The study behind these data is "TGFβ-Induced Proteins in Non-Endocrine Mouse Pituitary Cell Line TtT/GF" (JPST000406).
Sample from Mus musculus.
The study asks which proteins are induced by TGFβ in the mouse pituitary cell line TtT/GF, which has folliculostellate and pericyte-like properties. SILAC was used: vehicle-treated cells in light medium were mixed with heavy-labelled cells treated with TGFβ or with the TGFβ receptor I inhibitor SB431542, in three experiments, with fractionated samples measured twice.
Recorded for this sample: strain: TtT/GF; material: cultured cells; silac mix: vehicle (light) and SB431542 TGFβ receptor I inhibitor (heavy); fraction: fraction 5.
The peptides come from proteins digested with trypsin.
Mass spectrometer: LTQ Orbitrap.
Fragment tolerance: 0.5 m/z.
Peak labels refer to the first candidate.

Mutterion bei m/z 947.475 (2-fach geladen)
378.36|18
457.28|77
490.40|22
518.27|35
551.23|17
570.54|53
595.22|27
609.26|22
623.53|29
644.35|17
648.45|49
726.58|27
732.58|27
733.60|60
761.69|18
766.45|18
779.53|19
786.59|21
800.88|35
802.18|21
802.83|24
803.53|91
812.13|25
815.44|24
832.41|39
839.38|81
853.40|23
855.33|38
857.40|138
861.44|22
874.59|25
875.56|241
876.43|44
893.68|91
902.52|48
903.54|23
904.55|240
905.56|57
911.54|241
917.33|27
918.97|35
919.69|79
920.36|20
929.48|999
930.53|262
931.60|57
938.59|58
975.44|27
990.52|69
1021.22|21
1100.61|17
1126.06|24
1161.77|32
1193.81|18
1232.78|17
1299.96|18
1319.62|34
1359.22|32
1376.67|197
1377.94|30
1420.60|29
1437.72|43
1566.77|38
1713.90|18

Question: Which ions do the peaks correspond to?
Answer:
904.55 b9
1376.67 y12
457.28 y3
990.52 y8
733.60 y5
938.59 p-H2O^2
905.56 b9 isotope
570.54 y4
902.52 y7-NH3
1437.72 b14
1566.77 b15-H2O
518.27 b5
1319.62 y11
975.44 b10
812.13 y14^2
903.54 y7-NH3 isotope
490.40 a5
1713.90 b16
1100.61 y9-H2O

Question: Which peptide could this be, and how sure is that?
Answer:
  AISFVGSNQAGEYIFER[Label:13C(6)] (prob. 99%)

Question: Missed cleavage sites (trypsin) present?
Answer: It has none.

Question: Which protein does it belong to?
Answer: Methylmalonate-semialdehyde/malonate-semialdehyde dehydrogenase [acylating], mitochondrial (Aldh6a1, Q9EQ20), residues 256 to 272.